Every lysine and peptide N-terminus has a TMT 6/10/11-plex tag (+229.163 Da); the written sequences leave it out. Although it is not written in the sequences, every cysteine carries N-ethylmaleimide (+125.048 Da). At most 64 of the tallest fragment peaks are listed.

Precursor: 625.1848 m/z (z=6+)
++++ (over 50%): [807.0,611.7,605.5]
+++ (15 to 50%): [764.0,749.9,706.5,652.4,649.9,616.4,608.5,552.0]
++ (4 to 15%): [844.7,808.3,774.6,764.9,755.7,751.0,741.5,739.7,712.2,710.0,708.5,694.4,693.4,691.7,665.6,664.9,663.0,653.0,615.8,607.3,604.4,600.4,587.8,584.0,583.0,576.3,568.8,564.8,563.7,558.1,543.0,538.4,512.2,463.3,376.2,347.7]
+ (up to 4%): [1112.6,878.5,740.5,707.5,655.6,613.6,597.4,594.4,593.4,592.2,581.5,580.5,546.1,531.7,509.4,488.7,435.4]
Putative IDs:
1) AAHANPPTLLLPVVHMLEGHDPDDLAFLRK | almost certain, 99%
Modified residues: only the fixed ones
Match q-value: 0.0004
Measured neutral mass: 3745.065 Da
Assignments:
| m/z | ion |
|---|---|
| 376.2 | y1 |
| 509.4 | b3 |
| 552.0 | b9++ |
| 580.5 | b4 |
| 608.5 | b10++ |
| 652.4 | y9++ |
| 664.9 | b11++ |
| 694.4 | b5 |
| 708.5 | y16+++ |
| 741.5 | y17+++ |
| 807.0 | y19+++ or y12++ |

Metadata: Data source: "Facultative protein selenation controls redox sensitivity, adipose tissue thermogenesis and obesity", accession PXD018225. The specimen is from Mus musculus. The enzyme used for digestion was trypsin. Instrument = LTQ Orbitrap Velos; fragmentation = CID. Low-resolution MS/MS; allow 0.5 m/z on fragment masses.